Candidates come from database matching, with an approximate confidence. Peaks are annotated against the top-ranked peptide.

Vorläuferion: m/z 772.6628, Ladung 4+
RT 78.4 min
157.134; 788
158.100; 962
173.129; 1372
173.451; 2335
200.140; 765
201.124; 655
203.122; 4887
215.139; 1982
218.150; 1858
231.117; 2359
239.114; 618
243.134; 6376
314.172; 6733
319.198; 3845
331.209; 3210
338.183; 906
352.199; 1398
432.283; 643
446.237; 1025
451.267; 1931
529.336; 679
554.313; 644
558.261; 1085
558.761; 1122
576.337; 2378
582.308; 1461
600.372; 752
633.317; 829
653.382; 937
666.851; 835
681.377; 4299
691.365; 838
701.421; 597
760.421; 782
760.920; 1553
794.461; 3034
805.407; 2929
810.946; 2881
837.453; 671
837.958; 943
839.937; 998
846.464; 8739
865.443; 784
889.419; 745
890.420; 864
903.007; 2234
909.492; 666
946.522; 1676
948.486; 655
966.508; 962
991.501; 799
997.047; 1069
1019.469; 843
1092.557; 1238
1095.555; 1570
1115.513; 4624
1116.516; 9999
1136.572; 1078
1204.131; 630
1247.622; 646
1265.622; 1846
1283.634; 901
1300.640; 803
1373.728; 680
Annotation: 218.15 [y2+], 319.20 [y3+], 432.28 [y4+], 576.34 [y6+], 691.37 [y7+], 805.41 [y8+], 846.46 [y17++], 903.01 [y18++], 946.52 [y19++], 997.05 [y20++], 1204.13 [y24++], 231.12 [b2+], 582.31 [b5+], 681.38 [b6+], 794.46 [b7+], 909.49 [b8+], 966.51 [b9+], 1095.56 [b10+], 1283.63 [b12+], 200.14 [y2-H2O+], 201.12 [y2-NH3+], 837.45 [y17-H2O++], 837.96 [y17-NH3++], 1265.62 [b12-H2O+], 633.32 [b12-H2O++], 203.12 [a2+], 554.31 [a5+], 653.38 [a6+], 215.14 [int(LT)], 239.11 [int(TH)], 338.18 [int(THV)], 352.20 [int(LTH)], 451.27 [int(VLTH)]
Peptide call: MVLTHVIN(+0.98)GETSIVTGKTVTSINDGSITAK (98%)
Modifications: deamidation on N8
Molecular formula: C132H227N35O47S
Calculated monoisotopic mass: 3086.6169 Da
Explained intensity: 51%
From protein: Autotransporter domain-containing protein (CJ209_05390, A0A2N6TJ06)
Position in protein: 2581-2610
Neutral mass: 3086.622 Da

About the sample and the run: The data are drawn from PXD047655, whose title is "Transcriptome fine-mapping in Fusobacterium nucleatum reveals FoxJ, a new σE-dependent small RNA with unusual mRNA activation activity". The sample comes from Fusobacterium nucleatum subsp. nucleatum ATCC 23726. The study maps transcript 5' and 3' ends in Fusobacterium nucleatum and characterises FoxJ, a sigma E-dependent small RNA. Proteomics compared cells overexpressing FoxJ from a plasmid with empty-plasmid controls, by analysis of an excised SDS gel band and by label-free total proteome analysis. Recorded for this sample: strain: ATCC 23726; material: cells; genome: NZ_CP028109.1. The digest was prepared with trypsin. Peptides were fragmented with HCD and the spectra were recorded on Orbitrap Fusion.